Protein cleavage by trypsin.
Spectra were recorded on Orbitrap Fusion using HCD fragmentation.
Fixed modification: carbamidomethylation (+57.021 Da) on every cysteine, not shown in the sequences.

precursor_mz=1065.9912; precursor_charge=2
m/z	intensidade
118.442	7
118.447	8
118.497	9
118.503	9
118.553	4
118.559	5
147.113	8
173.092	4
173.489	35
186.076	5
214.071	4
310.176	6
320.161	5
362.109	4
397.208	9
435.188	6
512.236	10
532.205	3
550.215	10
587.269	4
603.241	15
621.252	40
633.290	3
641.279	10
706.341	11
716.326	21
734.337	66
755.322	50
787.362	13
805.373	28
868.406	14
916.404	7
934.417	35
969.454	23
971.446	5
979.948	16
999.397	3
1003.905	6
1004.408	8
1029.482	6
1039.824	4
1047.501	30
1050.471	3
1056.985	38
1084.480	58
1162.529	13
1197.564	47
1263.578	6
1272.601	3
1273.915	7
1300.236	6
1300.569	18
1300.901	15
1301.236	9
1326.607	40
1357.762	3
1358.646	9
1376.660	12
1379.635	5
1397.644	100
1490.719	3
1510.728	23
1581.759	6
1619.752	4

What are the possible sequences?
TAFDDAIAELDTLNEDSYK
Chance of being right: 99%
Other contenders: n/a

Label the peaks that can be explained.
147.113 [y1]; 173.092 [b2]; 310.176 [y2]; 320.161 [b3]; 397.208 [y3]; 435.188 [b4]; 512.236 [y4]; 532.205 [b5-H2O]; 550.215 [b5]; 603.241 [b6-H2O]; 621.252 [b6]; 641.279 [y5]; 706.341 [a7]; 716.326 [b7-H2O]; 734.337 [b7]; 755.322 [y6]; 787.362 [b8-H2O]; 805.373 [b8]; 868.406 [y7]; 916.404 [b9-H2O]; 934.417 [b9]; 969.454 [y8]; 979.948 [y17++]; 1029.482 [b10-H2O]; 1047.501 [b10]; 1056.985 [parent-H2O++]; 1084.480 [y9]; 1162.529 [b11]; 1197.564 [y10]; 1263.578 [b12]; 1326.607 [y11]; 1358.646 [b13-H2O]; 1376.660 [b13]; 1379.635 [y12-H2O]; 1397.644 [y12]; 1510.728 [y13]; 1581.759 [y14]; 1619.752 [b15]

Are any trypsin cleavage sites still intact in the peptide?
None.

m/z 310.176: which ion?
Assignment for m/z 310.176: y2, i.e. the last 2 residues (YK), charge 1+.

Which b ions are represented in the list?
b2, b3, b4, b5, b6, b7, b8, b9, b10, b11, b12, b13 and b15.

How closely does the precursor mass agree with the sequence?
m/z (calc) = 1065.9893; error = +1.8 ppm.